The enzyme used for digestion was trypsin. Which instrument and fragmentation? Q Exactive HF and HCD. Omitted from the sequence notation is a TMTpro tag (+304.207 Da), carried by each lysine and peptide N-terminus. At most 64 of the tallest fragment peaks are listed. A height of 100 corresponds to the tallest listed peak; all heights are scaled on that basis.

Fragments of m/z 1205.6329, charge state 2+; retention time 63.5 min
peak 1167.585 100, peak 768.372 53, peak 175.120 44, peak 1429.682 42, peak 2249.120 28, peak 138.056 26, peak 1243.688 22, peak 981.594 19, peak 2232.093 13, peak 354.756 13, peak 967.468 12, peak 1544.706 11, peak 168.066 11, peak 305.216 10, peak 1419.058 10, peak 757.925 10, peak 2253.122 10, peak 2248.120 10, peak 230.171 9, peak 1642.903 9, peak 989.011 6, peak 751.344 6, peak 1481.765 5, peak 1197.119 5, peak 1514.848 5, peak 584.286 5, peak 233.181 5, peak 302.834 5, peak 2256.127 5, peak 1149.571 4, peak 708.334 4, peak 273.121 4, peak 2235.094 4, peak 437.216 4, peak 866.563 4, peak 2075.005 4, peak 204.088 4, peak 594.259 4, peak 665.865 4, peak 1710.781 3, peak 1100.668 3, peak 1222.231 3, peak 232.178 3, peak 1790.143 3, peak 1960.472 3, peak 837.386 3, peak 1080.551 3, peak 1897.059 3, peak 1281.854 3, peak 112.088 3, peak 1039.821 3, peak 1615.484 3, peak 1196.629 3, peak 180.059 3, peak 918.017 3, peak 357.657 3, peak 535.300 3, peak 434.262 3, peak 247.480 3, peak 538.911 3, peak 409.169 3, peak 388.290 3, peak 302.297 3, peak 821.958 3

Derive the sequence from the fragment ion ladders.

The precursor ion at m/z 1205.6329 carries charge 2+, so its neutral mass is 2409.251 Da.

Starting from water plus a proton (19.018), the y series reads from the C-terminus:
y1 175.120: +156.102 = R
y3 437.216: +262.096 = possibly D + F, or M + M (order not shown)
y4 584.286: +147.070 = F
y6 768.372: +184.086 = possibly P + S (order not shown)
y8 967.468: +199.096 = possibly A + Q (order not shown)
y9 1080.551: +113.083 = L/I
y10 1167.585: +87.034 = S
y12 1429.682: +262.097 = possibly D + F, or M + M (order not shown)
y13 1544.706: +115.024 = D
Whole peptide (MH+) minus the last y ion: 865.55 = possibly E + K(+304.21), after taking off the terminal +304.21 (order not shown)

b ions read from the N-terminal end; the starting point is a proton (1.007):
b1 434.262: +433.255 = E with the terminal +304.21
b2 866.563: +432.301 = K(+304.21)
b3 981.594: +115.031 = D
b5 1243.688: +262.094 = possibly D + F, or M + M (order not shown)
b? 1514.848: +271.160 = residues not identified by this step
b? 1642.903: +128.055 = Q

b 1514.848 plus y 967.468 differs from the neutral mass plus two protons by 71.05 = A

These singly charged ions give only part of the sequence: EKD<262.094>SLAQ<184.086>F<262.096>R. Leu and Ile weigh the same, so both are written L.

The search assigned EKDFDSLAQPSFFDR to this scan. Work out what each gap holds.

The gap of 262.094 is FD, calculated 262.095.
The gap of 184.086 is PS, calculated 184.085.
The gap of 262.096 is FD, calculated 262.095.
Whole peptide: calculated 2409.246 Da, measured 2409.251.

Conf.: 99%
Fragment matches:
- y1 +R, 175.12
- y3 +FD, 437.22
- y4 +F, 584.29
- y6 +PS, 768.37
- y8 +AQ, 967.47
- y9 +L, 1080.55
- y10 +S, 1167.59
- y12 +FD, 1429.68
- y13 +D, 1544.71
- y14^2 +K, 989.01
- b1 +E, 434.26
- b2 +K, 866.56
- b3 +D, 981.59
- b5 +FD, 1243.69
- b8 +SLA, 1514.85
- b8^2, 757.93
- b9 +Q, 1642.90
- b9^2, 821.96
- y2-NH3, 273.12
- y6-NH3, 751.34
- y10-H2O, 1149.57
- p-H2O^2, 1196.63
- p-NH3^2, 1197.12
- internal PSFFD, 594.26
- R-NH3 immonium, 112.09
- tag ion, 305.22